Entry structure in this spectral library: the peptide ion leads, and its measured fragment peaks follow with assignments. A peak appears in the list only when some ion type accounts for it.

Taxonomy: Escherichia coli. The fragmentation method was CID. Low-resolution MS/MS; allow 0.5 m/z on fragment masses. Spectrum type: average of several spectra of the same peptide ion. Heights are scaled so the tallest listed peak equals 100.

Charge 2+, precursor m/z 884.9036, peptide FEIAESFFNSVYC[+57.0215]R
498.2	65	y3+
597.3	21	y4+
677.3	16	b6+
684.3	43	y5+
747.0	17	y12++
798.4	78	y6+
799.3	23	y6+ isotope
928.4	18	y7-NH3+
945.4	100	y7+
946.4	39	y7+ isotope
971.2	20	b8+
1092.4	51	y8+
1093.4	25	y8+ isotope
1179.4	91	y9+
1180.4	49	y9+ isotope
1254.4	28	b11-NH3+
1308.4	29	y10+
1309.4	18	y10+ isotope
1361.5	18	y11-H2O+
1362.5	16	y11-H2O+ isotope
1379.5	25	y11+
1380.4	15	y11+ isotope
Confidence in the match: very high, 99%

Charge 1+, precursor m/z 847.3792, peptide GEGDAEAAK
289.3	29	y3+
359.1	21	b4+
412.2	15	b5-H2O+
418.4	10	y4+
430.0	30	b5+
489.3	100	y5+
490.4	9	y5+ isotope
541.2	15	b6-H2O+
559.3	10	b6+
604.3	9	y6+
612.2	57	b7-H2O+
630.4	36	b7+
661.4	84	y7+
683.4	82	b8-H2O+
701.4	68	b8+
Confidence in the match: very high, 99%